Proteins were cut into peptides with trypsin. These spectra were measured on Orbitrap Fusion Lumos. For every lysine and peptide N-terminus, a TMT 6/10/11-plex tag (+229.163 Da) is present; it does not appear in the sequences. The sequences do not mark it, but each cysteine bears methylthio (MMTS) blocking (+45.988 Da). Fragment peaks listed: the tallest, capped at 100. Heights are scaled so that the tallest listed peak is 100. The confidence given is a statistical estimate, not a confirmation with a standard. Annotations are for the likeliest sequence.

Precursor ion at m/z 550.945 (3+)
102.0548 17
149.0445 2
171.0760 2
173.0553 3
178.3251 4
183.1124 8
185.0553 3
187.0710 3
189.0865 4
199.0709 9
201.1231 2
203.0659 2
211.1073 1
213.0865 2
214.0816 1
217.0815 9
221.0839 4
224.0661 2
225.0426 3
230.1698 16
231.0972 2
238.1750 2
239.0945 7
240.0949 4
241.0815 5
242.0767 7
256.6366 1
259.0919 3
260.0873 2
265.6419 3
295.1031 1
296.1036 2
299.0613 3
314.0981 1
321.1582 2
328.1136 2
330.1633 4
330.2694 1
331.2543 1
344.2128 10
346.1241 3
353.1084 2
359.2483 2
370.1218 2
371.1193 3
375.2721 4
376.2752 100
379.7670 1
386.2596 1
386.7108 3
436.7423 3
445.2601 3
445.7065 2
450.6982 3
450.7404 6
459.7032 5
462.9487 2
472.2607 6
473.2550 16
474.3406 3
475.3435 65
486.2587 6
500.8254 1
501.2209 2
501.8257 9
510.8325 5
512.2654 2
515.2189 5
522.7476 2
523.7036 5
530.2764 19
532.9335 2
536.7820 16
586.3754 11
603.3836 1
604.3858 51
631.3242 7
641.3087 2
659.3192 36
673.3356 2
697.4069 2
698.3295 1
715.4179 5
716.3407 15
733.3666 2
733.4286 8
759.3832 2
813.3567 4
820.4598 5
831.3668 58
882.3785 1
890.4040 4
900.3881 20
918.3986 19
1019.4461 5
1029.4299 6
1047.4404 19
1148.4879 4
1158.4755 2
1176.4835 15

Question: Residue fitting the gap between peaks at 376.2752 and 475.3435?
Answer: The separation is 99.0683, consistent with valine (V) at residue mass 99.0684.

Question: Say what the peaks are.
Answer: [(102.0548, "imm(E)"), (173.0553, "int(GD)"), (185.0553, "int(DS-H2O)"), (187.0710, "int(EG)"), (189.0865, "int(SE-CO)"), (199.0709, "int(SE-H2O)"), (203.0659, "int(DS)"), (217.0815, "int(SE)"), (230.1698, "intact tag"), (231.0972, "int(EE-CO)"), (238.1750, "y2 2+"), (241.0815, "int(EE-H2O)"), (242.0767, "int(GDS-H2O)"), (259.0919, "int(EE)"), (260.0873, "int(GDS)"), (328.1136, "int(SEE-H2O)"), (344.2128, "b1"), (346.1241, "int(SEE)"), (359.2483, "y1-NH3"), (376.2752, "y1"), (445.2601, "a2"), (473.2550, "b2"), (475.3435, "y2"), (512.2654, "b3-H2O"), (530.2764, "b3"), (586.3754, "y3-H2O"), (604.3858, "y3"), (631.3242, "a4"), (641.3087, "b4-H2O"), (659.3192, "b4"), (698.3295, "b5-H2O"), (715.4179, "y4-H2O"), (716.3407, "b5"), (733.4286, "y4"), (813.3567, "b6-H2O"), (820.4598, "y5"), (831.3668, "b6"), (890.4040, "a7"), (900.3881, "b7-H2O"), (918.3986, "b7"), (1019.4461, "a8"), (1029.4299, "b8-H2O"), (1047.4404, "b8"), (1148.4879, "a9"), (1158.4755, "b9-H2O"), (1176.4835, "b9")]

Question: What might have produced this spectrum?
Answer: NEGEGDSEEVK
How sure: high

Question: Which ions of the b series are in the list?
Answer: b1, b2, b3, b4, b5, b6, b7, b8 and b9.

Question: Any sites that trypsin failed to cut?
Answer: Zero.

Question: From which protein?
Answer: CAAX prenyl protease 1 homolog (Zmpste24, Q80W54), residues 304 to 314.